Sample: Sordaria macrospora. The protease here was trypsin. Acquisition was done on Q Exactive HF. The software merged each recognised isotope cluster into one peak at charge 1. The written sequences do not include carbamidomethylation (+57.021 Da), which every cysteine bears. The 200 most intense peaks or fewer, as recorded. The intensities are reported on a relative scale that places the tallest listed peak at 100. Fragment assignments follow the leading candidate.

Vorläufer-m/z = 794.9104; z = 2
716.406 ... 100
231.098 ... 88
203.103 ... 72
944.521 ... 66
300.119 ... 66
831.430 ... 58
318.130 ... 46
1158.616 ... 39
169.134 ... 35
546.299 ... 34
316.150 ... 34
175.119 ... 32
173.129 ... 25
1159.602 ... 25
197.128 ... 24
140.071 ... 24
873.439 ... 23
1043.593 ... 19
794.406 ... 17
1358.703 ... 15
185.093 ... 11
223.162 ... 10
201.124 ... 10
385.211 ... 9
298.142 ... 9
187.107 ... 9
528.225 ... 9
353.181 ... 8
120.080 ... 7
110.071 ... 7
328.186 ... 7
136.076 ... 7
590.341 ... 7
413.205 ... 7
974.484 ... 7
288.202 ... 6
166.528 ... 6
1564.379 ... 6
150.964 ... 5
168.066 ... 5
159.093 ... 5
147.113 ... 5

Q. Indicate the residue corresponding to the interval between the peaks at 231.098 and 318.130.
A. The difference is 87.032, which corresponds to serine (S), residue mass 87.032.

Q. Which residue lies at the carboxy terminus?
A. R, arginine.

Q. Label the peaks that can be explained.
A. y1 = 175.12, y2 = 288.20, y5 = 546.30, y7 = 716.41, y8 = 831.43, y9 = 944.52, y10 = 1043.59, y11 = 1158.62, b2 = 231.10, b3 = 318.13, b3-H2O = 300.12, b4-H2O = 413.21, b5-H2O = 528.23, a2 = 203.10, int(SI-CO) = 173.13, int(SI) = 201.12, int(SID-H2O) = 298.14, int(SID) = 316.15, int(IDV) = 328.19, int(VLDG) = 385.21

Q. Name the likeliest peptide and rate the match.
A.
1. TESIDVLDGLGSNIR - 99%

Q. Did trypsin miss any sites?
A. Missed sites: 0.